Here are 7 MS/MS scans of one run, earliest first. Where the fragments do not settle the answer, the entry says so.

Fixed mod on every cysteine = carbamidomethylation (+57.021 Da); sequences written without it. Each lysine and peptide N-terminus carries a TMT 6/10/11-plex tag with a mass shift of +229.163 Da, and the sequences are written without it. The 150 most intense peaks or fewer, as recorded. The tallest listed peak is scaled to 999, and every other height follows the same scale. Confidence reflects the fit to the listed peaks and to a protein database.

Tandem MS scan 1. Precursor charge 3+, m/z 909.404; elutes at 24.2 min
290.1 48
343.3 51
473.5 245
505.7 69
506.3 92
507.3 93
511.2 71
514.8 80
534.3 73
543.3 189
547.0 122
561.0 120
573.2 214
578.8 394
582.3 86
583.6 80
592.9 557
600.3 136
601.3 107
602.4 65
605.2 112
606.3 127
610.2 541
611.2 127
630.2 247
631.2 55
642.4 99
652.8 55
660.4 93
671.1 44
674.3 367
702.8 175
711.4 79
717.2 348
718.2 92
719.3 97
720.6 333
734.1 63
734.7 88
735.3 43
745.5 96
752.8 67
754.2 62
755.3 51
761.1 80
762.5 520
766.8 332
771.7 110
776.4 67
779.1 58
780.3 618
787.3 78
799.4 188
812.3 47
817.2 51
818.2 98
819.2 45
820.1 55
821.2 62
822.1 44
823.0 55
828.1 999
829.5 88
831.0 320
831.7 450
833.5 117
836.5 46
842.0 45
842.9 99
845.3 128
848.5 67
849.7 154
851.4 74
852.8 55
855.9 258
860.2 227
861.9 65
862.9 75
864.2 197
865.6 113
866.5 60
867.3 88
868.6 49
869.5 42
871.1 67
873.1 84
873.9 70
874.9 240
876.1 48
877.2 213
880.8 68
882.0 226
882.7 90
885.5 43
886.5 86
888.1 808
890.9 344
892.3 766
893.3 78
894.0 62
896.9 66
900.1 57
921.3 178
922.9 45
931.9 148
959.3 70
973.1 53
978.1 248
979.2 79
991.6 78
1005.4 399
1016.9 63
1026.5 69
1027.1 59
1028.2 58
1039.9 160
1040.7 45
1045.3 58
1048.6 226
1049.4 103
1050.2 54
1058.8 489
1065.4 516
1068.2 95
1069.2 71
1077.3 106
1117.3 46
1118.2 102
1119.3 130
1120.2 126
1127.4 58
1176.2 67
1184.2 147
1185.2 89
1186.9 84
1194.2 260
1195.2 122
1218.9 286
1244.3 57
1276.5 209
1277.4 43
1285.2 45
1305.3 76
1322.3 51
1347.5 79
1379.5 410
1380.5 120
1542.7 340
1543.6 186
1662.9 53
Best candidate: QDHPSSM[Oxidation]GVYGQESGGFSGPGEN[Deamidated]R (prob. 80%); QDHP[Oxidation]SSMGVYGQESGGFSGPGEN[Deamidated]R (prob. 15%)
The site of the modification is ambiguous.
Marked peaks (best match):
592.9  b9++
610.2  b3+
1065.4  y11+
1058.8  y21++
831.7  b13++
1379.5  y14+
1005.4  b17++
674.3  b10++
717.2  y7+
1542.7  y15+
766.8  b12++
1218.9  b22++
630.2  y6+
874.9  b14++
573.2  y5+
1276.5  b23++
864.2  y8+
543.3  b8++
1543.6  y15+ isotope
921.3  y9+
702.8  b11++
1039.9  b18-H2O++
849.7  y17++
931.9  b16++
611.2  b3+ isotope
1380.5  y14+ isotope
771.7  y15++
1077.3  b19++
1049.4  b18++
718.2  y7+ isotope
582.3  a3+
1347.5  b10+
1127.4  y22++
631.2  y6+ isotope
290.1  y2+

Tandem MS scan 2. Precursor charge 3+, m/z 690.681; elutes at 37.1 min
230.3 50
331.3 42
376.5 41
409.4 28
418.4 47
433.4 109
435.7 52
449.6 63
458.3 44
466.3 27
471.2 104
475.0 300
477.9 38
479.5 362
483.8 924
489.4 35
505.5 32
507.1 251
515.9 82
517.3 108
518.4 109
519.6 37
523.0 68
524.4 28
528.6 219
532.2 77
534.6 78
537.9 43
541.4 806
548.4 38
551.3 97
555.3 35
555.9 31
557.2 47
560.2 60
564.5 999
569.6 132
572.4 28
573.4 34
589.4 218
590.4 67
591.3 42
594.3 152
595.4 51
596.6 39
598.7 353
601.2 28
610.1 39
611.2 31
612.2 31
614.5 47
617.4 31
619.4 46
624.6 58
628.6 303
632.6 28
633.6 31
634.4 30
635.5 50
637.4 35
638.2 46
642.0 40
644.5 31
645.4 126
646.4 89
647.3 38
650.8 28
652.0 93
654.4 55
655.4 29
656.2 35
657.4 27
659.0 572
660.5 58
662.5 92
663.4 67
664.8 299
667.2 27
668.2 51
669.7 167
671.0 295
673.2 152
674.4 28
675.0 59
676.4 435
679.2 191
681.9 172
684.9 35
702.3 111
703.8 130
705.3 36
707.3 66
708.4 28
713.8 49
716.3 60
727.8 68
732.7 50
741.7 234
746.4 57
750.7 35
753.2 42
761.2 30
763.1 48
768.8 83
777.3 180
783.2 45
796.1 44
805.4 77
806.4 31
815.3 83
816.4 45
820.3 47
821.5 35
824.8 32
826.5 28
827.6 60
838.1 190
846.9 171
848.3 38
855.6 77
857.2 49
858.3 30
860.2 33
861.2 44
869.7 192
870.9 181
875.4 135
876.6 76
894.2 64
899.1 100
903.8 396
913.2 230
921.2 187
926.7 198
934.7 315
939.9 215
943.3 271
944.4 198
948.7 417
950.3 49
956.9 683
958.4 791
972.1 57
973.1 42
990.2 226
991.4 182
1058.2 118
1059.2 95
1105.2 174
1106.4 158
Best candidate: TSVQTEDDQLIAGQSAR plus a sodium ion in place of a proton (+21.982 Da), site not determined (prob. 40%)
Marked peaks:
564.5  b8++
948.7  b16++
598.7  y11++
628.6  b9++
741.7  b11++
913.2  b15++
589.4  y6+ or y11-H2O++
869.7  b14++
777.3  y14++ or b12++
875.4  b6+
645.4  b4+
702.3  y7+
518.4  y5+
517.3  b3+
815.3  y8+
876.6  b6+ isotope
746.4  b5+
418.4  b2+
816.4  y8+ isotope
331.3  b1+

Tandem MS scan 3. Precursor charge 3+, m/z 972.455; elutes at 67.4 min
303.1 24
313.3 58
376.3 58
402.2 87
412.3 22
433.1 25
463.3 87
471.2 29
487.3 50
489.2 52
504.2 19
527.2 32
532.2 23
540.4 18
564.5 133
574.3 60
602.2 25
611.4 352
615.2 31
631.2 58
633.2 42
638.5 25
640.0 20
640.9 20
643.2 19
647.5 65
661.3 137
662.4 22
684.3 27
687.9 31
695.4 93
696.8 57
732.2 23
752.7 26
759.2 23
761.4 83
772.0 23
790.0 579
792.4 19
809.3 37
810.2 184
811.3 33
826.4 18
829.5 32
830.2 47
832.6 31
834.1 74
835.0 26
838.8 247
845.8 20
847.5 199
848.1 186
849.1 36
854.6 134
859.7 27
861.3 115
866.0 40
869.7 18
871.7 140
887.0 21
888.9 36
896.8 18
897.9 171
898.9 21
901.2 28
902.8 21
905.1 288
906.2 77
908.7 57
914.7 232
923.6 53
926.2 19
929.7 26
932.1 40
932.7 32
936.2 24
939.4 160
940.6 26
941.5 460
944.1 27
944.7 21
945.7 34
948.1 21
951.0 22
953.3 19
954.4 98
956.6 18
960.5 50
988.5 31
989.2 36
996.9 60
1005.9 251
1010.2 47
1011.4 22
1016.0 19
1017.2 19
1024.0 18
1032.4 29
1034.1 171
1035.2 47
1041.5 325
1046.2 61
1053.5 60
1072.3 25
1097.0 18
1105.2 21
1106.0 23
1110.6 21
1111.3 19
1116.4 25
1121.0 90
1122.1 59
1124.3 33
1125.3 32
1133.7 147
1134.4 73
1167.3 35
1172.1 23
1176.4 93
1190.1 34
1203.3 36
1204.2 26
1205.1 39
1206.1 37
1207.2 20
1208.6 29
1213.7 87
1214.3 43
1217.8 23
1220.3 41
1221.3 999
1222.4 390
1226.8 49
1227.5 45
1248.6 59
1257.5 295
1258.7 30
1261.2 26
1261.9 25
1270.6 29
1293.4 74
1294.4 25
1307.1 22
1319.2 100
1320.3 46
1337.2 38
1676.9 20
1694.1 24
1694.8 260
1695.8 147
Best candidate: DEMMP[Oxidation]GEWDVCVTSYEMVIK with a sodium ion in place of a proton (+21.982 Da) (unlocalised) (prob. 50%); DEM[Oxidation]MPGEWDVCVTSYEMVIK with a sodium ion in place of a proton (+21.982 Da); the site is not settled (prob. 15%); DEMM[Oxidation]PGEWDVCVTSYEMVIK with a sodium ion in place of a proton (+21.982 Da); the site is not settled (prob. 10%)
The site of the modification is ambiguous.
Marked peaks (best match):
790.0  y11++
611.4  y8++ or b8++
1694.8  y12+
1005.9  y14++
838.8  b12-H2O++ or y12-H2O++
848.1  y12++ or b12++
1034.1  y15++
1695.8  y12+ isotope
661.3  y9++
376.3  y1+
489.2  y2+

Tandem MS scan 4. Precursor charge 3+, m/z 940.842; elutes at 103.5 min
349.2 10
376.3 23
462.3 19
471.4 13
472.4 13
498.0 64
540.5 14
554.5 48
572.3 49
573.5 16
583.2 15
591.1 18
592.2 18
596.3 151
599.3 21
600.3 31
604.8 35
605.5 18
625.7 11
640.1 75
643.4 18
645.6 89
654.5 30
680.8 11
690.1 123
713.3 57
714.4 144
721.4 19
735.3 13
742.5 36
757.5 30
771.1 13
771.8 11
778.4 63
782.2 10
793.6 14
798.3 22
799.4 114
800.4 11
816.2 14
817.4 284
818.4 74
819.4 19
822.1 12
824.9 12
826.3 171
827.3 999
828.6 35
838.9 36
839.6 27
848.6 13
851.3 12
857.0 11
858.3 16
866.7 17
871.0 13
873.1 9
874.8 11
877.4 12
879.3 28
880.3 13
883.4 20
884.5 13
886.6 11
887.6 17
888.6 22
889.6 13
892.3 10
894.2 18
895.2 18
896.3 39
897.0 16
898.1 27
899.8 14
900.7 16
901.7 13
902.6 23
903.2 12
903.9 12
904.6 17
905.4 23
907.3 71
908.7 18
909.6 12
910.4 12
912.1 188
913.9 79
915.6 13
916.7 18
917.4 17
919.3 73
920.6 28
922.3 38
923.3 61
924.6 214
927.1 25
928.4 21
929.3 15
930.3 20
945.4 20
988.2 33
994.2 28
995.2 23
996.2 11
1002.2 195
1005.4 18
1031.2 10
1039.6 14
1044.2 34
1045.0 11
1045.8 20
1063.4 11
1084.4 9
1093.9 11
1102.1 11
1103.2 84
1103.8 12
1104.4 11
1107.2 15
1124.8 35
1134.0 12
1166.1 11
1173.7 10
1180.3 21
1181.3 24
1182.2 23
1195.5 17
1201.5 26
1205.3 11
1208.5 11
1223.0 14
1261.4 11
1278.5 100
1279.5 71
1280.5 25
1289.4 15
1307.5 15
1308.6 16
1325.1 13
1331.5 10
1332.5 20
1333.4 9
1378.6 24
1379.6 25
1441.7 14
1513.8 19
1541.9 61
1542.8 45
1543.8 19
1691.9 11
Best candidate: NLDAVHDITVAYPHNIPQSEK selected as M+1 (prob. 99%)
Residues the ladder does not order: L2-D3, A4-V5, H6-D7, I8-T9, P13-H14, P17-E20
Marked peaks:
817.4  y5+
1002.2  b16++
826.3  y20+++
714.4  a5+
690.1  b11++
799.4  y5-H2O+
1278.5  y9+
645.6  b10-H2O++
818.4  y5+ isotope
1279.5  y9+ isotope
498.0  b7++
1541.9  b12+
572.3  b3+
1542.8  b12+ isotope
742.5  b5+
604.8  b9++
1124.8  y18++
654.5  b10++
1379.6  b11+ isotope
1378.6  b11+
376.3  y1+
888.6  b14++
945.4  b15++
800.4  y5-H2O+ isotope

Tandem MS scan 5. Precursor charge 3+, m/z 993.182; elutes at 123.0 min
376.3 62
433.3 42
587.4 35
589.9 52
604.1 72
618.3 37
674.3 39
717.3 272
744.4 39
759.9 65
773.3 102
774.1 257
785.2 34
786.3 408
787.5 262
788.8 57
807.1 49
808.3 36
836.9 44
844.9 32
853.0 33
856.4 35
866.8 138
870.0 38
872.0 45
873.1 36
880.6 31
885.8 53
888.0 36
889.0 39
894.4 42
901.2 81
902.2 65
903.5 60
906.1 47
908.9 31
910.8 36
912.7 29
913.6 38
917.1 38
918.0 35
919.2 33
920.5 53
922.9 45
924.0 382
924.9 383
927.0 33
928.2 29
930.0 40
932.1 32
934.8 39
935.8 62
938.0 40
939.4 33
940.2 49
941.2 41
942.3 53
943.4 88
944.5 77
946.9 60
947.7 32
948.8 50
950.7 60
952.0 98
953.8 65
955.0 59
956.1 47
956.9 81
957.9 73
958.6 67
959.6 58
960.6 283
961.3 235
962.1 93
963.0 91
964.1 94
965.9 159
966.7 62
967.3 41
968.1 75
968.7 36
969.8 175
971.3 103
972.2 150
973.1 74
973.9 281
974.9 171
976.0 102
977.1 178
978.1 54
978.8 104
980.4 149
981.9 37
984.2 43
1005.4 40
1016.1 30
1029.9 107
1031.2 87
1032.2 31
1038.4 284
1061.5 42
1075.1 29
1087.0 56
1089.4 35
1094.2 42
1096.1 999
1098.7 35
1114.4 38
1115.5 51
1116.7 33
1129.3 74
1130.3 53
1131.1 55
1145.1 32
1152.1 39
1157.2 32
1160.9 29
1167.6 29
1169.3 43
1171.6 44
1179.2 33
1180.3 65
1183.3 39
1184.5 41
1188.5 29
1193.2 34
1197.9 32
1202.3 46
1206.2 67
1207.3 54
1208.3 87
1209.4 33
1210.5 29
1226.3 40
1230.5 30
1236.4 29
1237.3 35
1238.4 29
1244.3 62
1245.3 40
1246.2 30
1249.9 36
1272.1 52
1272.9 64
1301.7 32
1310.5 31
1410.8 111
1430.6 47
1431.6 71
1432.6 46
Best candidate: SKPGCSMPEIWDVEDPANAGK selected as M+2 (prob. 99%)
Residues the ladder does not order: S1-E9, P16-A17, N18-A19
Marked peaks:
786.3  y6+
924.0  b12++
1038.4  b14++
960.6  a5+
973.9  b13++
717.3  b9++
787.5  y6+ isotope
866.8  b11++
773.3  b10++
376.3  y1+
433.3  y2+
618.3  y4+

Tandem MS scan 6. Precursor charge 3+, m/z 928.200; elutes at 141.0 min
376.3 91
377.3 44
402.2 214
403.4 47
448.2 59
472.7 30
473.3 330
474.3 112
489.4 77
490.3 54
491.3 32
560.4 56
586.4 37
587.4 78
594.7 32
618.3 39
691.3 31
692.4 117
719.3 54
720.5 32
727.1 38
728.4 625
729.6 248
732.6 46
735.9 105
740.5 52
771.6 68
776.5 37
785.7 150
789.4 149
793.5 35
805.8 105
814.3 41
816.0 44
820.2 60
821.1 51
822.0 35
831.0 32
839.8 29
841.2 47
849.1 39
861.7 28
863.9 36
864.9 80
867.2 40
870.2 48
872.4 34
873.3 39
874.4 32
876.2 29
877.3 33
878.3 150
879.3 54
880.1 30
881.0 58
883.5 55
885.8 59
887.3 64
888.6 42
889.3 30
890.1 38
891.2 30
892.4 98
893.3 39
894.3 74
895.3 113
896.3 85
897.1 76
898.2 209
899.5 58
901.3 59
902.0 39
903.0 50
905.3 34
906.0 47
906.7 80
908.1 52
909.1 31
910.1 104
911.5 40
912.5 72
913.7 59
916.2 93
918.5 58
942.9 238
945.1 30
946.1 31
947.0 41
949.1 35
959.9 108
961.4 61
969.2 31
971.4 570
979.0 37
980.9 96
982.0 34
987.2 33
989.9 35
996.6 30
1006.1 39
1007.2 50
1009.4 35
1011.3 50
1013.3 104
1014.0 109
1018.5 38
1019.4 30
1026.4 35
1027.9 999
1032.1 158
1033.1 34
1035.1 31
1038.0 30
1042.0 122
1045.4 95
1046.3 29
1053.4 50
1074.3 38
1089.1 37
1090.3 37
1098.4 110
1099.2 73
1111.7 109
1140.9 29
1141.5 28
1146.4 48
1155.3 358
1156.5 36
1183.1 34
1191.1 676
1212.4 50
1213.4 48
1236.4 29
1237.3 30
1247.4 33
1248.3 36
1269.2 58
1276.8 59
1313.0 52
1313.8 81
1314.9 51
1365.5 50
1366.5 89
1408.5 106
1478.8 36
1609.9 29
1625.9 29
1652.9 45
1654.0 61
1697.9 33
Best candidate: GDPGYPKPISVWQGIPASPK selected as M+1 (prob. 85%); GDPGYPKPISVWQ[Deamidated]GIPASPK (prob. 5%)
Deamidation and a 13C precursor both add about 1 Da.
Residues the ladder does not order: G1-D2, P3-Y5, P6-I9, P16-A17
Marked peaks (best match):
1027.9  b15++
1191.1  y18++
728.4  y5+
971.4  b14++
1155.3  b18++
473.3  y2+
942.9  b13++
402.2  b2+
1032.1  y15++
878.3  b12++
785.7  b11++
692.4  b9++
474.3  y2+ isotope
1111.7  b17++
735.9  b10++
376.3  y1+
560.4  y3+
719.3  b5+
403.4  b2+ isotope
720.5  b5+ isotope

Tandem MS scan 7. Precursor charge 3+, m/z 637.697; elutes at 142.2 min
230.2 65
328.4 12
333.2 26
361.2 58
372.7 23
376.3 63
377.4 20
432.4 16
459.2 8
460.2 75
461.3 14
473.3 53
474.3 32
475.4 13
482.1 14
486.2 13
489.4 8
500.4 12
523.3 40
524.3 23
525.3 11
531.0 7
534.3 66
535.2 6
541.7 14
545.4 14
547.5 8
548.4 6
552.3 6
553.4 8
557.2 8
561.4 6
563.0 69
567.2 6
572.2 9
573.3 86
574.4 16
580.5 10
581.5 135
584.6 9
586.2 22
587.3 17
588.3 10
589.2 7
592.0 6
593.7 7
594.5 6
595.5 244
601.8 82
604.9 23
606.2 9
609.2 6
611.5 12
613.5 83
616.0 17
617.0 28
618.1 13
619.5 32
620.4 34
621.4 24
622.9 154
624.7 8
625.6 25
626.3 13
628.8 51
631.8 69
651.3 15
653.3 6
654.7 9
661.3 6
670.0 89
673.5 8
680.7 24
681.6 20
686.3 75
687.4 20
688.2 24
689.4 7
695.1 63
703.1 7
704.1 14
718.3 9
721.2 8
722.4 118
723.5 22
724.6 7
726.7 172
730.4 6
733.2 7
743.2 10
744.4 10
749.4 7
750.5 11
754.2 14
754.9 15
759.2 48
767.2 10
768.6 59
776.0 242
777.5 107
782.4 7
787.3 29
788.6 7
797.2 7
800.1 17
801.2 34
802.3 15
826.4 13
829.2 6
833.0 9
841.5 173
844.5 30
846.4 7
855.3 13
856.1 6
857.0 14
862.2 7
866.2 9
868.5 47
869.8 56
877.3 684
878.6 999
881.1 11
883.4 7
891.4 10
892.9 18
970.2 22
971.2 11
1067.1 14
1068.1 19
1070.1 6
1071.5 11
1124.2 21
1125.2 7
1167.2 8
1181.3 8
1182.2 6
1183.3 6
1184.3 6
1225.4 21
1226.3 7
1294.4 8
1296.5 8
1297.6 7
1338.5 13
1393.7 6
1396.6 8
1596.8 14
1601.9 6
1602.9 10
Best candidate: MVIITGPPEAQFK + a sodium ion in place of a proton (+21.982 Da) (site open) (prob. 90%)
Marked peaks:
595.5  b9++
776.0  y12++
726.7  y11++
722.4  y4+
670.0  y10++
573.3  b3+
613.5  y9++
460.2  b2+
563.0  y8++
631.8  prec-H2O+++
534.3  y7++
695.1  b11++
376.3  y1+
768.6  b12++
361.2  b1+
523.3  y2+
844.5  b6+
787.3  b5+
333.2  a1+
723.5  y4+ isotope
377.4  y1+ isotope
574.4  b3+ isotope
461.3  b2+ isotope

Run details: Sampled organism(s): Homo sapiens. Proteolysis: trypsin. Tandem mass spectra were obtained on Orbitrap Fusion by means of CID fragmentation. Fragments were measured at unit resolution, so match them within 0.5 m/z.